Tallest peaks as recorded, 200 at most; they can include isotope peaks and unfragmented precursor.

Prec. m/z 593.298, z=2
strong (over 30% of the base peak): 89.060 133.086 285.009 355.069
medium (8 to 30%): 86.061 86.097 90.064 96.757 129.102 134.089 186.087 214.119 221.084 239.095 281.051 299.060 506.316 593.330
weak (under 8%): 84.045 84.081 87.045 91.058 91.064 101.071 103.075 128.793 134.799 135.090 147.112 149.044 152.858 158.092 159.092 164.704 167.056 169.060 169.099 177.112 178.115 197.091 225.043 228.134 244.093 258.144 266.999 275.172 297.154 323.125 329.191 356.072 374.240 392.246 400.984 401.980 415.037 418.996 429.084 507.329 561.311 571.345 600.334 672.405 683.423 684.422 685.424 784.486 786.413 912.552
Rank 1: VNADWPEVQK
Confidence in the match: highly likely
Could also be: none found
Molecular formula: C53H80N14O17
Theoretical neutral mass: 1184.5826 Da
Explained intensity: 9%
Bond coverage: 6 of 9
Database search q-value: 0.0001
Measured neutral mass: 1184.581 Da
Assigned peaks:
ion	m/z
imm(E-H2O)	84.05
imm(K-NH3)	84.08
imm(Q)	101.07
y1-H2O	129.10
y1	147.11
imm(W)	159.09
b2-NH3	197.09
b2	214.12
y2-NH3	258.14
y2	275.17
y3	374.24
y5	600.33
y6	786.41

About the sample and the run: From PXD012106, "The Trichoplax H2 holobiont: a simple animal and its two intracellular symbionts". Sample organism: Trichoplax sp. H2. Conditions of this sample: material: whole animals. Digest: trypsin. Data were collected with HCD fragmentation on Q Exactive.